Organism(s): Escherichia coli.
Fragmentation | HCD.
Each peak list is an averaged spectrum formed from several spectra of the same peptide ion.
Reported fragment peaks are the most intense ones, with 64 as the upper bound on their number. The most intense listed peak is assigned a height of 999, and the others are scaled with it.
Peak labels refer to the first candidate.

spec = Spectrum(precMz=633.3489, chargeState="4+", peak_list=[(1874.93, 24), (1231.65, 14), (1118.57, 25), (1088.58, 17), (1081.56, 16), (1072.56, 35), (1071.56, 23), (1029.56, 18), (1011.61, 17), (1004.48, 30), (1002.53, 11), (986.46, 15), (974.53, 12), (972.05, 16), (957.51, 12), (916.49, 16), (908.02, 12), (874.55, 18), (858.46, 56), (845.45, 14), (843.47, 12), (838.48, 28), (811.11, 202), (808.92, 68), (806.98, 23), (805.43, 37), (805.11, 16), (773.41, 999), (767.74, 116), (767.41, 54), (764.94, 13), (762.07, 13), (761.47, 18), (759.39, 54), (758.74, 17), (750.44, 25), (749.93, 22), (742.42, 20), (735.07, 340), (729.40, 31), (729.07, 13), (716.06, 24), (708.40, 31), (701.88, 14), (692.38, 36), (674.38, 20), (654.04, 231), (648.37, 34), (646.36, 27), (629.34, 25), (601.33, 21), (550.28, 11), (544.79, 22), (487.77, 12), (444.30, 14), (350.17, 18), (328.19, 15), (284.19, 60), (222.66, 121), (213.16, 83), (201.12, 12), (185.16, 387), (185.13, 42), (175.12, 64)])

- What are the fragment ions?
  175.12: y1, 185.16: a2, 201.12: internal-LS, 213.16: b2, 222.66: y3 2+, 328.19: b3, 444.30: y3, 487.77: y8 2+, 544.79: y9 2+, 601.33: y10 2+, 629.34: y5-NH3, 646.36: y5, 654.04: y17 3+, 692.38: y18 3+, 708.40: y12 2+, 716.06: y19 3+, 735.07: y20 3+, 742.42: y6-NH3, 764.94: y13 2+, 773.41: y21 3+, 811.11: y22 3+, 838.48: y14 2+, 843.47: y7-NH3, 908.02: y15-NH3 2+, 957.51: y8-NH3, 972.05: y17-NH3 2+, 974.53: y8, 1029.56: y18-NH3 2+, 1071.56: y9-NH3, 1088.58: y9

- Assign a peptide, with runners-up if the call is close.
  1. VIDGADGARFITIINNTLSDIRR 0.99